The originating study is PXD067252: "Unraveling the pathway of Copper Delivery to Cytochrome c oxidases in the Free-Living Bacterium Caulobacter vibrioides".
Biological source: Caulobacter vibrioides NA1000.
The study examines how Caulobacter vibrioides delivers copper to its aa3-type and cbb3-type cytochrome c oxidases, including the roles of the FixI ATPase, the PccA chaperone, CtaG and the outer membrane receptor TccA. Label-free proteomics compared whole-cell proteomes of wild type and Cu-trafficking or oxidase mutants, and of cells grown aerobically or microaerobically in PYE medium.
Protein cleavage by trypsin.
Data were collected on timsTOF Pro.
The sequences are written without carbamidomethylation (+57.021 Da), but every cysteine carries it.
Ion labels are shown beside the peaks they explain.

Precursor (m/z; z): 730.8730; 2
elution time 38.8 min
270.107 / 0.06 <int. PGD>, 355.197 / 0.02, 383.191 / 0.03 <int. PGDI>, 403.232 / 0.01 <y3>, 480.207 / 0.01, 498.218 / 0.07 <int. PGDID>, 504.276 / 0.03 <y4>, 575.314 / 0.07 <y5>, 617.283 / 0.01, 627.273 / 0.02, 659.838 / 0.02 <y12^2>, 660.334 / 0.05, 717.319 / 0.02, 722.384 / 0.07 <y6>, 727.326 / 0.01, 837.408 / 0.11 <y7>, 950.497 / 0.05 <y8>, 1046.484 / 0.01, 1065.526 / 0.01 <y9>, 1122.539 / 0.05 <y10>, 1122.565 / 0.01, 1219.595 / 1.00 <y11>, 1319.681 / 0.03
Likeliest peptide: AAVPGDIDFATLDR [0.99]
Modified residues: none
Calculated mass: 1459.7307 Da
Error: +0.5 ppm
Share of listed intensity explained: 89%
Backbone bonds with an ion: 10 of 13
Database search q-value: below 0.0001
Taxon: Caulobacter vibrioides
Measured neutral mass: 1459.731 Da